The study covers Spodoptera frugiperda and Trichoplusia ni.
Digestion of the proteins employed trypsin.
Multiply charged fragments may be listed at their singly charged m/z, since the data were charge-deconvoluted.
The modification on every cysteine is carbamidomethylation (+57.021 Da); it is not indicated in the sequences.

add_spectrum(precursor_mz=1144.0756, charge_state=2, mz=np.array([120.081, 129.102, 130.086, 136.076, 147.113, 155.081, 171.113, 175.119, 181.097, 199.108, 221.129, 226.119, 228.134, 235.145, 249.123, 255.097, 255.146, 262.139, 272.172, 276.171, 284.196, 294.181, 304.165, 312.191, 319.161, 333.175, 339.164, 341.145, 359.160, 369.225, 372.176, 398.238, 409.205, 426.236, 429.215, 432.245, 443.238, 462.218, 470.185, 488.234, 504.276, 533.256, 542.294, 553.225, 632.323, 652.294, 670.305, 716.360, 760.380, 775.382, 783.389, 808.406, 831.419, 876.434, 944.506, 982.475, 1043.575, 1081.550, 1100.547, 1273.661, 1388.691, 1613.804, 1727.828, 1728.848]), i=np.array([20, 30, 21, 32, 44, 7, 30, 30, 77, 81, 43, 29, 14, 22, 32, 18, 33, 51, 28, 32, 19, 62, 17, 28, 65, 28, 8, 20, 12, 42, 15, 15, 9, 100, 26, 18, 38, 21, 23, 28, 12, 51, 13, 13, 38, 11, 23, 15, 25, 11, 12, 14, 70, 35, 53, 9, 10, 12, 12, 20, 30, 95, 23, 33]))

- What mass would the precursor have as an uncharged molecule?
  2286.137 Da, which is the difference m/z − 1.00728 multiplied by 2.

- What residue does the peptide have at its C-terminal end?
  K (lysine).

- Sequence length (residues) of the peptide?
  Peptide length = 21 residues.

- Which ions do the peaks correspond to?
    147.11 y1
  262.14 y2
  333.18 y3
  462.22 y4
  533.26 y5
  632.32 y6
  760.38 y7
  831.42 y8
  944.51 y9
  1043.58 y10
  1273.66 y12
  1388.69 y13
  1613.80 y15
  1727.83 y16
  249.12 b2
  129.10 y1-H2O
  130.09 y1-NH3
  429.22 b4-H2O
  542.29 b5-H2O
  221.13 a2
  284.20 int VIA
  294.18 int PTI-H2O
  312.19 int PTI
  341.15 int PQD
  426.24 int PTIN
  470.19 int PQDE
  670.31 int PQDETV
  120.08 Imm-F

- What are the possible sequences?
  TFPTINPQDETVIAQVAEADK
Conf.: confident

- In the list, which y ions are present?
  y1, y2, y3, y4, y5, y6, y7, y8, y9, y10, y12, y13, y15 and y16.

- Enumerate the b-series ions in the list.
  b2.